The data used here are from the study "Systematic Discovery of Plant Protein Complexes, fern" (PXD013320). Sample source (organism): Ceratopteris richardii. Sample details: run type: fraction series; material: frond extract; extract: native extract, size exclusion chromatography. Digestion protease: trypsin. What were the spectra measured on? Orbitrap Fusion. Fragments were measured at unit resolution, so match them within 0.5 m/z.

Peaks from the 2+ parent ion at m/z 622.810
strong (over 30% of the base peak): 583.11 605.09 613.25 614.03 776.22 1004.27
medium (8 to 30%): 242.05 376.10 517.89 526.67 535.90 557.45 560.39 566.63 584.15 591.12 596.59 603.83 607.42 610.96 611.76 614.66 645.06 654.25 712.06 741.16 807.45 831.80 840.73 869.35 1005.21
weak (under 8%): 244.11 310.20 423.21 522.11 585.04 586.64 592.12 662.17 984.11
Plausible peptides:
- SSSNQSAPELPK: 99%
PTMs: none
Formula: C51H85N15O21
Calculated monoisotopic mass: 1243.6044 Da
Matched intensity: 20%
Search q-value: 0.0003
Source protein: Acetyltransferase component of pyruvate dehydrogenase complex (KP509_04G008800, A0A8T2UQ22)
Residues: 228-239
Measured neutral mass: 1243.605 Da
Order not shown by the fragments: S3-N4, Q5-S6, P8-L10, P11-K12
Labelled peaks:
244.11,y2
376.10,b4
535.90,y10++
583.11,y5
584.15,y5 isotope
591.12,b6
592.12,b6 isotope
645.06,b7-NH3
654.25,y6
662.17,b7
741.16,y7 or b8-H2O
869.35,y8
984.11,b10-NH3